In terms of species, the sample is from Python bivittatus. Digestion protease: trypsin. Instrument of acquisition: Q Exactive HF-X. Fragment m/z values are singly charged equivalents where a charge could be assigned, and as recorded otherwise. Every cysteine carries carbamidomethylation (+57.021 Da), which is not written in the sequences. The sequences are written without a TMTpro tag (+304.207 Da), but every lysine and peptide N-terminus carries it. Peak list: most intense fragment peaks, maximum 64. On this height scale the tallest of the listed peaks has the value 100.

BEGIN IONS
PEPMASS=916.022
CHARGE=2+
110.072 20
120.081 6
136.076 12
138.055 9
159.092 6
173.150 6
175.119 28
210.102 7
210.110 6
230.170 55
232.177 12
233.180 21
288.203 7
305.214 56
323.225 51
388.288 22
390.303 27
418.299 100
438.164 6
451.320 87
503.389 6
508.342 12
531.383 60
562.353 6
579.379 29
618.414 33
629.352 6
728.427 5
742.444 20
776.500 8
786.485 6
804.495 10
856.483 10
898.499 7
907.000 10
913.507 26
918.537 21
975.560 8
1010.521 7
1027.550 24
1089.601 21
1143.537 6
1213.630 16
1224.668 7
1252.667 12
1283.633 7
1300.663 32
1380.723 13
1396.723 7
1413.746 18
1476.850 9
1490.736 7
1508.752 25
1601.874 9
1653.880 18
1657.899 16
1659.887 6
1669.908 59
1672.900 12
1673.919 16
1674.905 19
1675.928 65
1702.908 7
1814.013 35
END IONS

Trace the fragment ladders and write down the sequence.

Precursor m/z 916.022, charge 2+, neutral mass 1830.029 Da.

y ladder, read from the C-terminal end, beginning with water plus a proton (19.018):
y1 451.320: +432.302 = K(+304.21)
y2 579.379: +128.059 = Q
y3 742.444: +163.065 = Y
y4 856.483: +114.039 = N
y5 913.507: +57.024 = G
y6 1027.550: +114.043 = N
y7 1213.630: +186.080 = W
y8 1300.663: +87.033 = S
y9 1413.746: +113.083 = L/I
Between the last y ion and the whole peptide (MH+): 417.29 = L/I with the terminal +304.21

b ions in order from the N-terminus, measured from a proton (1.007):
b1 418.299: +417.292 = L/I with the terminal +304.21
b2 531.383: +113.084 = L/I
b3 618.414: +87.031 = S
b4 804.495: +186.081 = W
b5 918.537: +114.042 = N
b6 975.560: +57.023 = G
b7 1089.601: +114.041 = N
b8 1252.667: +163.066 = Y
b9 1380.723: +128.056 = Q
Delta mass, final b ion to full peptide (MH+ minus water): 432.30 = K(+304.21)

The matched peptide reads LISWNGNYQK and has a calculated mass of 1830.029 Da. Note that the steps do not separate L from I.

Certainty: almost certain
Labelled peaks: 418.30 [b1]; 451.32 [y1]; 531.38 [b2]; 305.21 [cleaved tag]; 618.41 [b3]; 1300.66 [y8]; 579.38 [y2]; 390.30 [a1]; 913.51 [y5]; 1027.55 [y6]; 1089.60 [b7]; 918.54 [b5]; 742.44 [y3]; 1413.75 [y9]; 1213.63 [y7]; 1380.72 [b9]; 1252.67 [b8]; 136.08 [imm Y]; 856.48 [y4]; 804.50 [b4]; 776.50 [a4]; 975.56 [b6]; 1283.63 [y8-NH3]; 1396.72 [y9-NH3]; 1224.67 [a8]; 1010.52 [y6-NH3]; 159.09 [imm W]; 562.35 [y2-NH3]; 503.39 [a2]; 786.49 [b4-H2O]